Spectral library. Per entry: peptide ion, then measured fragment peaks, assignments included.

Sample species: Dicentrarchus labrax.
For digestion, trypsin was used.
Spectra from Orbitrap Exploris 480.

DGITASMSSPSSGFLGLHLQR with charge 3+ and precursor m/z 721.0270
"120.081","999" [imm. F]
"129.102","959"
"130.065","100"
"130.086","186"
"136.076","521"
"143.118","122"
"145.097","139"
"147.113","346"
"155.082","128"
"159.092","101"
"173.092","96"
"175.119","275" [y1]
"181.097","94"
"183.148","105"
"185.092","95"
"187.144","165"
"197.128","113"
"199.180","95"
"200.139","135"
"201.124","95"
"202.082","98"
"213.087","116"
"215.139","271"
"235.109","130"
"258.109","100"
"263.103","175"
"284.125","105"
"286.140","151" [b3]
"369.179","93" [b4-H2O]
"378.181","138"
"553.323","188" [y4]
"606.296","94"
"644.309","113"
"656.365","448" [y12 2+]
"677.328","187"
"699.878","158" [y13 2+]
"708.348","128"
"714.454","217"
"717.348","334"
"723.429","270" [y6]
"728.366","94"
"743.397","131" [y14 2+]
"745.373","105"
"773.891","162"
"784.372","95"
"795.895","382"
"805.422","230"
"809.408","101"
"830.920","107"
"836.533","148"
"852.433","197" [y16 2+]
"874.437","200"
"875.409","108"
"888.448","96"
"918.507","118"
"938.482","102" [y18 2+]
"1007.470","171"
"1040.607","140" [y9]
"1041.595","113"
"1047.548","108"
"1127.630","119" [y10]
"1176.594","100"
"1214.683","138" [y11]
"1311.716","427" [y12]
ID confidence: 99%

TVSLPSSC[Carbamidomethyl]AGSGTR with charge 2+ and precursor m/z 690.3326
"129.102","999"
"130.086","74"
"143.118","322"
"147.113","160"
"171.113","86"
"173.129","273" [a2]
"175.119","20" [y1]
"185.092","18"
"199.107","18"
"201.123","161" [b2]
"226.119","44"
"228.171","35"
"244.129","57"
"260.142","18"
"270.145","180" [b3-H2O]
"278.153","156"
"280.150","31"
"288.155","126" [b3]
"355.234","22"
"383.229","37" [b4-H2O]
"414.235","69"
"448.259","104"
"477.238","18" [y5]
"490.216","131" [y10 2+]
"501.271","17"
"563.285","24"
"595.798","31"
"596.294","62"
"604.304","51"
"604.805","360"
"654.344","35" [b7-H2O]
"659.329","18"
"666.316","21"
"677.330","38"
"678.331","47"
"680.850","19"
"681.346","23"
"760.349","27"
"761.350","28"
"790.414","28"
"791.416","41"
"795.340","32" [y8]
"818.370","22"
"877.445","36"
"878.447","70"
"882.374","53" [y9]
"930.453","40"
"931.455","74"
"962.405","19" [y10-NH3]
"964.478","76"
"965.480","174"
"979.426","556" [y10]
"988.476","28"
"1061.493","17"
"1062.493","56"
"1079.506","118"
"1080.507","377"
"1083.526","23"
"1092.512","25" [y11]
"1101.563","29"
"1179.543","135" [y12]
"1191.588","17"
"1207.603","26"
"1208.602","165"
ID confidence: 99%

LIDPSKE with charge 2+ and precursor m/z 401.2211
"120.081","22"
"128.107","16"
"129.102","391"
"130.065","25"
"130.086","26"
"132.081","19"
"136.075","24"
"147.113","53"
"148.061","26" [y1]
"157.133","30"
"158.092","21"
"159.092","49"
"169.134","20"
"170.060","24"
"173.129","15"
"175.119","462"
"185.092","74" [internal-PS]
"185.165","20"
"197.128","36"
"198.123","34" [internal-SK-H2O]
"199.181","999" [a2]
"201.123","19" [internal-ID-CO]
"204.134","24"
"213.087","67" [internal-DP]
"216.098","43"
"216.134","158" [internal-SK]
"227.176","205" [b2]
"229.118","39" [internal-ID]
"259.128","20" [y2-NH3]
"271.177","51"
"274.188","21"
"276.156","211" [y2]
"280.171","29"
"282.108","13" [internal-DPS-H2O]
"288.202","16"
"295.177","18" [internal-PSK-H2O]
"300.119","72" [internal-DPS]
"301.187","127"
"313.187","146" [internal-PSK]
"329.183","12"
"331.198","14"
"342.203","34" [b3]
"345.178","23" [y3-H2O]
"363.188","138" [y3]
"366.249","66"
"373.172","14"
"379.209","14"
"384.259","79"
"410.204","16"
"411.249","25"
"418.996","28"
"428.214","70" [internal-DPSK]
"442.231","46" [y4-H2O]
"449.213","14"
"460.240","717" [y4]
"482.283","42"
"557.257","35" [y5-H2O]
"558.247","20"
"575.268","326" [y5]
"587.337","26"
"600.333","13"
"688.352","72" [y6]
"798.355","12"
"800.363","20"
ID confidence: 99%